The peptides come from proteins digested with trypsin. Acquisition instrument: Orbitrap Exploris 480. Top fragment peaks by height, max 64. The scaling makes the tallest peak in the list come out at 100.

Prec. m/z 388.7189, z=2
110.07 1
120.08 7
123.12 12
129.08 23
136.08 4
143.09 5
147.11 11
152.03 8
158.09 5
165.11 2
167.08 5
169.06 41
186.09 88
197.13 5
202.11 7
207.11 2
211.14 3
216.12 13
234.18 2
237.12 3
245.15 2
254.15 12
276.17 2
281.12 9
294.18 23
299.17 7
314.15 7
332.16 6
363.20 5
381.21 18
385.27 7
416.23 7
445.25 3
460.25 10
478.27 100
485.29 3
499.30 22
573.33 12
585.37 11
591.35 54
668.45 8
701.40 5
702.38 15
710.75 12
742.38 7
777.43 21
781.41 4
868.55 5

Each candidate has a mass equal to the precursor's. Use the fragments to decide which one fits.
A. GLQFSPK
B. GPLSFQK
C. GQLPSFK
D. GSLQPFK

Answer: C
Per candidate, the matched b and y ions number 3 for A, 1 for B, 7 for C and 2 for D.

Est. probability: 0.99
Ions assigned:
147.11	y1
294.18	y2
381.21	y3
478.27	y4
591.35	y5
186.09	b2
299.17	b3
276.17	y2-H2O
363.20	y3-H2O
460.25	y4-H2O
573.33	y5-H2O
701.40	y6-H2O
702.38	y6-NH3
169.06	b2-NH3
158.09	a2
211.14	internal LP
314.15	internal PSF-H2O
332.16	internal PSF
445.25	internal LPSF
120.08	Imm-F